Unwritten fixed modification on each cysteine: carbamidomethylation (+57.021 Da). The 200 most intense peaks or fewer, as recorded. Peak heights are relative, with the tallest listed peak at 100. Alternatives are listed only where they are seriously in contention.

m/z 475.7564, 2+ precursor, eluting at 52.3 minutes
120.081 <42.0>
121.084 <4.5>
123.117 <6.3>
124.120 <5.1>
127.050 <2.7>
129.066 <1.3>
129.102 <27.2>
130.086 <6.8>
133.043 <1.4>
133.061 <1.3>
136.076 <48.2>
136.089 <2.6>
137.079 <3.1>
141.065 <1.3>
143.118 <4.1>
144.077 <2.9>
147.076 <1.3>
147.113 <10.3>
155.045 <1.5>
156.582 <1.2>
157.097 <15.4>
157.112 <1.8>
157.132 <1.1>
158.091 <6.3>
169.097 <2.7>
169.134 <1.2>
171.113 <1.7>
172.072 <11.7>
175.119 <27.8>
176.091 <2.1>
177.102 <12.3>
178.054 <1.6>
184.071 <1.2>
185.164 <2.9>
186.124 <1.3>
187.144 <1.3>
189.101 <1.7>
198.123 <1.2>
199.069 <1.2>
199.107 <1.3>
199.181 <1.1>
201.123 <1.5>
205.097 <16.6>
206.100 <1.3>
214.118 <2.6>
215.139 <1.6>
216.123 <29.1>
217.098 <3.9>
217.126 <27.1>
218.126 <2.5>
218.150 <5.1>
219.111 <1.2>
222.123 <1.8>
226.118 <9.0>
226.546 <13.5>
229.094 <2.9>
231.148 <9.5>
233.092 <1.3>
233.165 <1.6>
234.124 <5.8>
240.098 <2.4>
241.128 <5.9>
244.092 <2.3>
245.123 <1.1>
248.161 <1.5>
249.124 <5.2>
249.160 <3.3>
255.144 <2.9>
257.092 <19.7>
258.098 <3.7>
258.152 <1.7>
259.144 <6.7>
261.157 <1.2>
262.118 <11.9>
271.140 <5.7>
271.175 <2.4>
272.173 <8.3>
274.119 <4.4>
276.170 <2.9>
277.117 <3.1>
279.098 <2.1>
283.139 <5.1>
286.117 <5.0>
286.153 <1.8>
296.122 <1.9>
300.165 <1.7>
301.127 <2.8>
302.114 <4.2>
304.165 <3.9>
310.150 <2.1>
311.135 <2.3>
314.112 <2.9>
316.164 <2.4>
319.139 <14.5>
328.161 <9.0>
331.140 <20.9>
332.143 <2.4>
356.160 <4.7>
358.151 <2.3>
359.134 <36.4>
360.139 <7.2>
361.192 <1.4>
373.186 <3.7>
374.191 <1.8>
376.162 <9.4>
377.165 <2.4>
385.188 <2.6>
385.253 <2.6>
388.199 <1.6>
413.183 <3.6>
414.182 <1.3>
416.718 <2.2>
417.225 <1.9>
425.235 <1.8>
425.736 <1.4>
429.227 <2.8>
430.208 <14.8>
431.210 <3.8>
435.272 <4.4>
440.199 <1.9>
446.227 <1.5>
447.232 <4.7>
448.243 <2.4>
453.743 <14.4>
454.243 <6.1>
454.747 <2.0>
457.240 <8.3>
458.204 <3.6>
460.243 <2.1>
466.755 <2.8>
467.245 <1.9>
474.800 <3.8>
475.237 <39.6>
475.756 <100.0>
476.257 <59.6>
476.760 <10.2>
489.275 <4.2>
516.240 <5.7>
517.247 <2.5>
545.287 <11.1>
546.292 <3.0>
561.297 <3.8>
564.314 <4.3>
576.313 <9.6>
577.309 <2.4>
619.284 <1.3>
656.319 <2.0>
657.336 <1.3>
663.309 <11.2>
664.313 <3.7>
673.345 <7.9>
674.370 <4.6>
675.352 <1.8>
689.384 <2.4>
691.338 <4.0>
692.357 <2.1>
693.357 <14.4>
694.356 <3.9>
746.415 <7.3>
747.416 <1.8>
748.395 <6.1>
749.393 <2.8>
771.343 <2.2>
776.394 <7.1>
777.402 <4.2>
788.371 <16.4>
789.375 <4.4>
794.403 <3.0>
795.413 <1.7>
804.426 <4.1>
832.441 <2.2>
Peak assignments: 175.119 [y1] | 435.272 [y3] | 564.314 [y4] | 693.357 [y5] | 425.235 [y6^2+] | 516.240 [b4] | 776.394 [b6] | 158.091 [y1-NH3] | 675.352 [y5-H2O] | 416.718 [y6-NH3^2+] | 241.128 [b2-NH3] | 748.395 [a6] | 466.755 [precursor-H2O^2+] | 467.245 [precursor-NH3^2+] | 475.756 [precursor^2+] | 120.081 [Imm-F] | 121.084 [Imm-F M+1] | 425.736 [y6^2+ M+1] | 476.257 [precursor^2+ M+1] | 476.760 [precursor^2+ M+2] | 517.247 [b4 M+1] | 694.356 [y5 M+1] | 749.393 [a6 M+1] | 777.402 [b6 M+1]
Putative peptide: TREELFR - medium, 80%
Precursor neutral mass: 949.498 Da

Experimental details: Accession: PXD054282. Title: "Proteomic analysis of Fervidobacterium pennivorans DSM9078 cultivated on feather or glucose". Sample species: Fervidobacterium pennivorans DSM 9078. Proteins were proteolysed with trypsin. Data were collected on Orbitrap Exploris 480.